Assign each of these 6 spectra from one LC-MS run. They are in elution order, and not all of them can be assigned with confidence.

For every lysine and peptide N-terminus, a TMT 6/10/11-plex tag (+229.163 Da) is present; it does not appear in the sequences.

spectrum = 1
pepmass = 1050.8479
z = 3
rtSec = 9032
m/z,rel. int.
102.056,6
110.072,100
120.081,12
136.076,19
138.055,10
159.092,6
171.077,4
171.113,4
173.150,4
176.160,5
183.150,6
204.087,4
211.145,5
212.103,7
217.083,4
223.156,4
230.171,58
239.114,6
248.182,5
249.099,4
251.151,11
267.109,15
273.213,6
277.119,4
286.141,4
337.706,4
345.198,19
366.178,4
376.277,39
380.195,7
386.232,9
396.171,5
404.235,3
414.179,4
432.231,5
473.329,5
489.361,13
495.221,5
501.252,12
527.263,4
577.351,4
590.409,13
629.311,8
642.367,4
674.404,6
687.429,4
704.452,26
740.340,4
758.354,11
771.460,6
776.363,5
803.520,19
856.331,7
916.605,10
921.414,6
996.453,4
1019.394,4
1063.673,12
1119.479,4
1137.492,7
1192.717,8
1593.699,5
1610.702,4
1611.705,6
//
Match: DSS[Phospho]QEYTDSTGIDLHEFLVNTLK, probability 95%
Fragment annotation: {"y(1)+ +K": 376.28, "y(2)+ +L": 489.36, "y(3)+ +T": 590.41, "y(4)+ +N": 704.45, "y(5)+ +V": 803.52, "y(6)+ +L": 916.61, "y(7)+ +F": 1063.67, "y(8)+ +E": 1192.72, "b(1)+ +D": 345.20, "b(2)+ +S": 432.23, "b(5)+ +S[Phospho]QE": 856.33, "b(6)+ +Y": 1019.39, "y(4)-NH3+": 687.43, "b(3)-H3PO4+": 501.25, "b(4)-H3PO4+": 629.31, "b(5)-H3PO4+": 758.35, "b(6)-H3PO4+": 921.41, "b(8)-H3PO4+": 1137.49, "b(13)-H3PO4+": 1610.70, "a(2)+": 404.24, "int GI": 171.11, "int TD": 217.08, "int LH-CO": 223.16, "int HE-CO": 239.11, "int HE-H2O": 249.10, "int LH": 251.15, "int HE": 267.11, "int EF": 277.12, "int GID": 286.14, "int DLH": 366.18, "int LHE": 380.20, "int HEF-H2O": 396.17, "int HEF": 414.18, "int DLHE": 495.22, "int LHEF": 527.26, "imm(E)": 102.06, "imm(H)": 110.07, "imm(F)": 120.08, "imm(Y)": 136.08, "cleaved tag": 230.17, "b(13)-H3PO4+ isotope": 1611.71}

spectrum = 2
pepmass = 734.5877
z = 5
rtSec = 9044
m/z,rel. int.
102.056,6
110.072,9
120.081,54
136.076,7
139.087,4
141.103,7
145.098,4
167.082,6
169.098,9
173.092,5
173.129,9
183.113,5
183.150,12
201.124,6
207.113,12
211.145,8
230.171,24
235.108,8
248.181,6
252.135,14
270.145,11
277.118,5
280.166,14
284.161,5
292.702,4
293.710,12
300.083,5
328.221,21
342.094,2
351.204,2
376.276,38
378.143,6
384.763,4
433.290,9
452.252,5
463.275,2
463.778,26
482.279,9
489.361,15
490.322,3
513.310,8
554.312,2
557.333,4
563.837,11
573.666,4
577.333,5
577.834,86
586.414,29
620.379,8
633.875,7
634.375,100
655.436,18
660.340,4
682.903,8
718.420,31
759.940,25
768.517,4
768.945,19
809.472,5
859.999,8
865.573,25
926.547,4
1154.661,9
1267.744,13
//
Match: HKSDVEIPATVTAFSFEDDSAPLS[Phospho]PLK, probability 99%
Fragment annotation: {"y(1)+ +K": 376.28, "y(2)+ +L": 489.36, "y(3)+ +P": 586.41, "y(3)++": 293.71, "y(6)++ +PLS[Phospho]": 482.28, "b(4)+": 926.55, "b(4)++": 463.78, "b(5)++ +V": 513.31, "b(6)+ +E": 1154.66, "b(6)++": 577.83, "b(7)+ +I": 1267.74, "b(7)++": 634.38, "b(8)++ +P": 682.90, "b(9)++ +A": 718.42, "b(10)++ +T": 768.95, "y(4)-H3PO4+": 655.44, "y(4)-H3PO4++": 328.22, "y(5)-H3PO4+": 768.52, "y(5)-H3PO4++": 384.76, "y(6)-H3PO4+": 865.57, "y(6)-H3PO4++": 433.29, "b(10)-H2O++": 759.94, "b(11)-H2O++": 809.47, "b(12)-H2O++": 860.00, "int PA-CO": 141.10, "int AT-CO": 145.10, "int PA": 169.10, "int AT": 173.09, "int TV-CO": 173.13, "int TV-H2O": 183.11, "int IP-CO": 183.15, "int TV": 201.12, "int FS-CO": 207.11, "int IP": 211.15, "int FS": 235.11, "int PAT-H2O": 252.14, "int PAT": 270.15, "int FE": 277.12, "int PLS[Phospho]": 378.14, "imm(E)": 102.06, "imm(H)": 110.07, "imm(F)": 120.08, "cleaved tag": 230.17}

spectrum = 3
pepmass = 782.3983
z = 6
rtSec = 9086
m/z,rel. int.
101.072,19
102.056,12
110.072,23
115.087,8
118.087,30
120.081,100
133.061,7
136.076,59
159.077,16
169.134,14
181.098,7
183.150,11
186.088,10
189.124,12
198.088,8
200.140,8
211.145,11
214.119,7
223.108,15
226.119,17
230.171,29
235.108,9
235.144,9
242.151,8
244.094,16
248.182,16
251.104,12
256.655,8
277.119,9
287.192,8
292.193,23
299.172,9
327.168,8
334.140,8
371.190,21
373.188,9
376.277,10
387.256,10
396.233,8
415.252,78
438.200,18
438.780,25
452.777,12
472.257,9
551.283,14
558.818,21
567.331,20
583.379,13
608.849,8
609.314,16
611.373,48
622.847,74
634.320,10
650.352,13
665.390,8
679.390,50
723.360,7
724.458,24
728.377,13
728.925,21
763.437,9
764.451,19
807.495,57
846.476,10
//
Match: GQPVLT[Phospho]PPDQLVIANIDQSDFEGFSYVNPQFVHPILQSAV, probability 60% / something unlisted, probability 40%
Fragment annotation: {"y(1)+ +V": 118.09, "y(2)+ +A": 189.12, "b(1)+ +G": 287.19, "b(2)+ +Q": 415.25, "b(4)+ +PV": 611.37, "b(5)+ +L": 724.46, "b(6)-H3PO4+": 807.50, "a(2)+": 387.26, "a(4)+": 583.38, "int IAN": 299.17, "int FEG": 334.14, "int PQF": 373.19, "int PPDQ": 438.20, "int PQFV": 472.26, "int PPDQL": 551.28, "int PQFVH": 609.31, "int PPDQLV": 650.35, "imm(Q)": 101.07, "imm(E)": 102.06, "imm(H)": 110.07, "imm(F)": 120.08, "imm(Y)": 136.08, "cleaved tag": 230.17}

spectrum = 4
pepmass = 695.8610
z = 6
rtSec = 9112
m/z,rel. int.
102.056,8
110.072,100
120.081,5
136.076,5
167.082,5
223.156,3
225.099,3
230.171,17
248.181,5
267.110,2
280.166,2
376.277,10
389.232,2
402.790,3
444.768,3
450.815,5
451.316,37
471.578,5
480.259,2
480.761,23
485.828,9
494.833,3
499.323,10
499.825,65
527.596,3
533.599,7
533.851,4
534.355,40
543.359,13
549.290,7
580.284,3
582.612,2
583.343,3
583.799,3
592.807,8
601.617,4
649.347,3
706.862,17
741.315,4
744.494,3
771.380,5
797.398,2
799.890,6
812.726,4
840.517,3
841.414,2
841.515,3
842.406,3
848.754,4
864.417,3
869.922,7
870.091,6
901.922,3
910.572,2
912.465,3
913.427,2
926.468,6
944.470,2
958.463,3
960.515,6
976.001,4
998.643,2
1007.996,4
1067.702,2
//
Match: RPFTNDHSLDEGM[Oxidation]GLVHSNTATEHIPS[Phospho]PAKK, probability 90%
Fragment annotation: {"y(1)+ +K": 376.28, "y(3)++ +AK": 402.79, "y(4)++ +P": 451.32, "y(6)++ +PS[Phospho]": 583.34, "y(6)+++": 389.23, "b(6)+": 960.52, "b(6)++": 480.76, "b(7)++ +H": 549.29, "b(8)++ +S": 592.81, "b(9)++ +L": 649.35, "b(10)++ +D": 706.86, "b(10)+++": 471.58, "b(11)++ +E": 771.38, "b(12)++ +G": 799.89, "b(12)+++": 533.60, "b(13)+++ +M[Oxidation]": 582.61, "b(14)++ +G": 901.92, "b(14)+++": 601.62, "b(15)++ +L": 958.46, "b(16)++ +V": 1008.00, "b(21)+++": 842.41, "y(5)-H3PO4++": 485.83, "y(6)-H3PO4+": 1067.70, "y(6)-H3PO4++": 534.36, "b(8)-H2O++": 583.80, "int HS": 225.10, "int EH": 267.11, "imm(E)": 102.06, "imm(H)": 110.07, "imm(F)": 120.08, "cleaved tag": 230.17}

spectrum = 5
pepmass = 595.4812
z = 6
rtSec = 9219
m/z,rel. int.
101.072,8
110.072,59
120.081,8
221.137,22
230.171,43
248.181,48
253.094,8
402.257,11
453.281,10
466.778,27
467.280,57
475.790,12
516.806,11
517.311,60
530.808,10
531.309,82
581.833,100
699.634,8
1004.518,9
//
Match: no confident match

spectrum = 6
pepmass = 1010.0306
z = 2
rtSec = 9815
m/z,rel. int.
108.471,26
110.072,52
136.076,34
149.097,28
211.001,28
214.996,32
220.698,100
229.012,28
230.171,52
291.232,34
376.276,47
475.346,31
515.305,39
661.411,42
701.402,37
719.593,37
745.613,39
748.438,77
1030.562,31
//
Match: no reliable match

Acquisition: Species: Mus musculus. Sample details: method: TMT labelled, phosphopeptide enrichment, LC-MS/MS. The protease here was trypsin. Fragmented by HCD.